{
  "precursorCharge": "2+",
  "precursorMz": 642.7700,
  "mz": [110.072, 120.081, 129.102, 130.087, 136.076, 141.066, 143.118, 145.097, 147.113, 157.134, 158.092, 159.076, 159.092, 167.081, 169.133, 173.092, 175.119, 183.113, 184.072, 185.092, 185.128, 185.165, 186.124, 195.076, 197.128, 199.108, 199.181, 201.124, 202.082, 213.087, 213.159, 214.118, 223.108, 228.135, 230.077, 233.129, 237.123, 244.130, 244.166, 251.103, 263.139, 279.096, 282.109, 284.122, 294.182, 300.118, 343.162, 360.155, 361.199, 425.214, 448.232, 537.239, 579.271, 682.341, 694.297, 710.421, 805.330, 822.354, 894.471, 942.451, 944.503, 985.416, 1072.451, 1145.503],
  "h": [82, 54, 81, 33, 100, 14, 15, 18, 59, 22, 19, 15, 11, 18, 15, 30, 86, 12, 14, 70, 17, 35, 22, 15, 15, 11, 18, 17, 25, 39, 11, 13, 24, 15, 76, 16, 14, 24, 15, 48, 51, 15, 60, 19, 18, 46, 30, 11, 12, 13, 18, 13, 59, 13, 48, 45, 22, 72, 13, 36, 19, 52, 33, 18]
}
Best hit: DPSYQDMSWR [confident, 99%]
Modifications: none | Formula: C55H77N15O19S | Monoisotopic mass: 1283.5241 Da | Intensity explained: 39% | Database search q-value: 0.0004 | Order not shown by the fragments: D1-P2
Matched peaks:
immonium Y 136.076
y1-NH3 158.092
immonium W 159.092
y1 175.119
a2 185.092
b2-H2O 195.076
b2 213.087
b3-H2O 282.109
b3 300.118
y2 361.199
y3 448.232
y4 579.271
y5 694.297
y6-NH3 805.330
y6 822.354
y7 985.416
y8 1072.451

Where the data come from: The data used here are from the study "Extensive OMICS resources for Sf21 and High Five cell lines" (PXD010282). Species listed for the study: Spodoptera frugiperda and Trichoplusia ni. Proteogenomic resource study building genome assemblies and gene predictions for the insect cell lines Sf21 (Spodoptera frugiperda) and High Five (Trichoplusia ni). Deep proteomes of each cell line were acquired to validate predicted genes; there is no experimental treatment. Digestion was done with trypsin. Fragments with a clear isotope pattern were recalculated as singly charged ions.